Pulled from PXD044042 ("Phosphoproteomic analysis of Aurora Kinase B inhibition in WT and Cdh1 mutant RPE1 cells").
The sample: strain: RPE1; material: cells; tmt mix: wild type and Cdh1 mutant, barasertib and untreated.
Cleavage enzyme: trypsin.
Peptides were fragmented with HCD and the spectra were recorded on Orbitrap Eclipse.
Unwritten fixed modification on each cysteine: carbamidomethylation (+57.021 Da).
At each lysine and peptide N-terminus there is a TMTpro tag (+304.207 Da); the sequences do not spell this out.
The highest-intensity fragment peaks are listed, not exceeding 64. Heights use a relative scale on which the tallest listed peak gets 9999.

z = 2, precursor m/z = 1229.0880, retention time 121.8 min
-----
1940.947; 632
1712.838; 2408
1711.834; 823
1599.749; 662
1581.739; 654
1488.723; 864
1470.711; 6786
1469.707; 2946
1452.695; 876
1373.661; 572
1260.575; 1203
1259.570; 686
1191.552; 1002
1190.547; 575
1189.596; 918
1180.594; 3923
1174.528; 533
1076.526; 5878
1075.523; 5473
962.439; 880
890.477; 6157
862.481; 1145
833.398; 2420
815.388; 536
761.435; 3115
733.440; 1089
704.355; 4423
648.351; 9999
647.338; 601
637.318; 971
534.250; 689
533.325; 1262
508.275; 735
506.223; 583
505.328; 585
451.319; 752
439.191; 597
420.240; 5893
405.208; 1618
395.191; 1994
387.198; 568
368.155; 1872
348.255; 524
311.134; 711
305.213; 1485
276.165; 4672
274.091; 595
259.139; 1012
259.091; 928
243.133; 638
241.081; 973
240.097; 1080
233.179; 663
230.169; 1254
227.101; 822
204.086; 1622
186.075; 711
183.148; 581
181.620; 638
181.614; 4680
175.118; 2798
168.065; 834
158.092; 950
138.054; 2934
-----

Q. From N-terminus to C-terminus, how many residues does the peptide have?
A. 18 residues long.

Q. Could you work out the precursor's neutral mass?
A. 2456.161 Da, which is the difference m/z − 1.00728 multiplied by 2.

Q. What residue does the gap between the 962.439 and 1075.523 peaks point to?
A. Delta = 113.084; match: leucine or isoleucine (L/I) (residue mass 113.084).

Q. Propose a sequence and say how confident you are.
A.
  DLDLEPLS[Phospho]DLEEGLEETR (99%)

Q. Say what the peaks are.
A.
* 158.092 = y1-NH3+
* 175.118 = y1+
* 227.101 = int. EP
* 241.081 = int. EE-H2O
* 243.133 = int. LE
* 259.091 = int. EE
* 259.139 = y2-NH3+
* 276.165 = y2+
* 305.213 = whole tag
* 387.198 = y3-H2O+
* 405.208 = y3+
* 420.240 = b1+
* 505.328 = a2+
* 533.325 = b2+
* 534.250 = y4+
* 647.338 = y5+
* 648.351 = b3+
* 704.355 = y6+
* 733.440 = a4+
* 761.435 = b4+
* 815.388 = y7-H2O+
* 833.398 = y7+
* 862.481 = a5+
* 890.477 = b5+
* 962.439 = y8+
* 1075.523 = y9+
* 1076.526 = y9+ iso1
* 1190.547 = y10+
* 1259.570 = y11-H3PO4+
* 1469.707 = y13-H3PO4+
* 1711.834 = y15-H3PO4+
* 1712.838 = b13-H3PO4+

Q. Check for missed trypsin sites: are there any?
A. No missed cleavages.

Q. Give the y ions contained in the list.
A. y1, y2, y3, y4, y5, y6, y7, y8, y9 and y10.